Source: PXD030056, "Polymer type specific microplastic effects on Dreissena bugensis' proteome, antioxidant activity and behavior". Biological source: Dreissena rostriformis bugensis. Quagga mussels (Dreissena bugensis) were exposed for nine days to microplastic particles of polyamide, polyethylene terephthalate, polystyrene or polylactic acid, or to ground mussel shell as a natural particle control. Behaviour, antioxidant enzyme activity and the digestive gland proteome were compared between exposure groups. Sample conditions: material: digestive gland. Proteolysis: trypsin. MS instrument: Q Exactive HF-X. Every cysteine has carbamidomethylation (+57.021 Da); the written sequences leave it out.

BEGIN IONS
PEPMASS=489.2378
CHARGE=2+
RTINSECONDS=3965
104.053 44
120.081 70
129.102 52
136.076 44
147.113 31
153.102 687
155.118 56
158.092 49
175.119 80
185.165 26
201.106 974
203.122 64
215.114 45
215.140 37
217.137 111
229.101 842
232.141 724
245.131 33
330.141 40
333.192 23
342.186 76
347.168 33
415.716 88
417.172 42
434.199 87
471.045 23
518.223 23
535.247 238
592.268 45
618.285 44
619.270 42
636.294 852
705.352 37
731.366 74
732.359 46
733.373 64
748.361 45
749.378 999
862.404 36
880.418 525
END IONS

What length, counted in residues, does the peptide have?
Number of residues: 9.

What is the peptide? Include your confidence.
PMITTSDGR (confidence 99%)

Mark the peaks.
175.12 = y1+, 232.14 = y2+, 347.17 = y3+, 434.20 = y4+, 535.25 = y5+, 636.29 = y6+, 749.38 = y7+, 880.42 = y8+, 229.10 = b2+, 342.19 = b3+, 158.09 = y1-NH3+, 215.11 = y2-NH3+, 330.14 = y3-NH3+, 417.17 = y4-NH3+, 518.22 = y5-NH3+, 618.29 = y6-H2O+, 619.27 = y6-NH3+, 731.37 = y7-H2O+, 732.36 = y7-NH3+, 862.40 = y8-H2O+, 201.11 = a2+, 215.14 = int IT, 217.14 = int MI-CO, 245.13 = int MI, 104.05 = Imm-M

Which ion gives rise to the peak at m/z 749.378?
The peak at m/z 749.378 comes from y7+, that is, the last 7 residues (ITTSDGR), charge 1+.

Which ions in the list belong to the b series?
b2 and b3.